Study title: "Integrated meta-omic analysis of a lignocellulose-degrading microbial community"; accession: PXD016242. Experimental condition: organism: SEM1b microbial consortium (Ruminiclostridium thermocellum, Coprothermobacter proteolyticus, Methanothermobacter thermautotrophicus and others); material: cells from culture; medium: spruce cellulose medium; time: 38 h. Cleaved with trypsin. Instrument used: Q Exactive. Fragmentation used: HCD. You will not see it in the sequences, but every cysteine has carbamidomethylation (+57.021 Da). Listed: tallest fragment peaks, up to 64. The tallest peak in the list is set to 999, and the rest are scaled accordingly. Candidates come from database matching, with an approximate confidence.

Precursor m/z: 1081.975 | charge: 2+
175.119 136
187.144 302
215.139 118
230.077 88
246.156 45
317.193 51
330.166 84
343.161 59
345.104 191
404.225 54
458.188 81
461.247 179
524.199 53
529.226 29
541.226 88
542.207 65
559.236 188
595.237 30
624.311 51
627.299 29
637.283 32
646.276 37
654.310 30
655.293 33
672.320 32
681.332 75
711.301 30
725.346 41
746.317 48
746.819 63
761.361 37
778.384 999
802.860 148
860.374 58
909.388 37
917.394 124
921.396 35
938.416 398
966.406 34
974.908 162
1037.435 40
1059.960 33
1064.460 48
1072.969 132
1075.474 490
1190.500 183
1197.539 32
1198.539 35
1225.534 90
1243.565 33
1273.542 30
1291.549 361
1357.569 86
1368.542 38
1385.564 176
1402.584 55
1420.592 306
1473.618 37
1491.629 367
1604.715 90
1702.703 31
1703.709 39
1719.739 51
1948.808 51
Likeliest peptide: TIDNDLAETDHCPGYGSAAR
ID confidence: very strong
Alternative assignments: -
Elemental formula: C88H135N27O35S; Calculated monoisotopic mass: 2161.9335 Da; Share of listed intensity explained: 94%; Species: Thermoclostridium stercorarium; Measured neutral mass: 2161.935 Da; Order not shown by the fragments: T1-I2
Annotation: 175.119 y1 | 187.144 a2 | 215.139 b2 | 230.077 internal DN | 246.156 y2 | 317.193 y3 | 330.166 b3 | 343.161 internal IDN | 345.104 internal DND | 404.225 y4 | 458.188 internal IDND | 461.247 y5 | 541.226 b5-H2O | 542.207 b5-NH3 | 559.236 b5 | 624.311 y6 | 646.276 y12++ | 654.310 b6-H2O | 655.293 b6-NH3 | 672.320 b6 | 681.332 y7 | 725.346 b7-H2O | 746.317 y14++ | 746.819 y14++ M+1 | 761.361 y8-NH3 | 778.384 y8 | 802.860 y15++ | 860.374 y16++ | 917.394 y17++ | 921.396 y9-NH3 | 938.416 y9 | 974.908 y18++ | 1072.969 parent-H2O++ | 1075.474 y10 | 1190.500 y11 | 1197.539 a11 | 1198.539 a11 M+1 | 1225.534 b11 | 1273.542 y12-H2O | 1291.549 y12 | 1357.569 a12 | 1368.542 b12-NH3 | 1385.564 b12 | 1402.584 y13-H2O | 1420.592 y13 | 1473.618 y14-H2O | 1491.629 y14 | 1604.715 y15 | 1702.703 b15 | 1703.709 b15 M+1 | 1719.739 y16 | 1948.808 y18